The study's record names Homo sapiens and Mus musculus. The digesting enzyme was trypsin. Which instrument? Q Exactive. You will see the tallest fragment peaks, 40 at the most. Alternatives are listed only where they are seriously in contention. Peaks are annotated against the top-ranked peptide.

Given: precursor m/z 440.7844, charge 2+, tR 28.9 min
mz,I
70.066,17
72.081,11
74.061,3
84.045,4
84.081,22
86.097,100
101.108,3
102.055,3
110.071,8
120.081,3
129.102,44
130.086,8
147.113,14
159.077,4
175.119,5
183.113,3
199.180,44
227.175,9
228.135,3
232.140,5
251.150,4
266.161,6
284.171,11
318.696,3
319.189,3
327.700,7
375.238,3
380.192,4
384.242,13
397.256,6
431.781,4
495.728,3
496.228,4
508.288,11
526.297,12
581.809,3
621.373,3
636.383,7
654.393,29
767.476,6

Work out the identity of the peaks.
147.113 -> y1 +K, 284.171 -> y2 +H, 397.256 -> y3 +L, 526.297 -> y4 +E, 654.393 -> y5 +K, 327.700 -> y5++, 767.476 -> y6 +L, 384.242 -> y6++, 227.175 -> b2 +LL, 129.102 -> y1-H2O, 130.086 -> y1-NH3, 266.161 -> y2-H2O, 508.288 -> y4-H2O, 636.383 -> y5-H2O, 318.696 -> y5-H2O++, 319.189 -> y5-NH3++, 375.238 -> y6-H2O++, 199.180 -> a2, 431.781 -> precursor-H2O++, 251.150 -> int(LH), 380.192 -> int(ELH), 84.045 -> imm. E-H2O, 84.081 -> imm. K-NH3, 86.097 -> imm. L/I, 101.108 -> imm. K, 102.055 -> imm. E, 110.071 -> imm. H

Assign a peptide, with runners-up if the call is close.
- LLKELHK, probability 99%

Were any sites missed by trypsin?
It contains 1, located after K3.

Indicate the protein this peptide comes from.
DNA-dependent protein kinase catalytic subunit (PRKDC, P78527, Homo sapiens), residues 3258 to 3264.

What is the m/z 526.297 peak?
m/z 526.297 corresponds to y4, i.e. the last 4 residues (ELHK), charge 1+.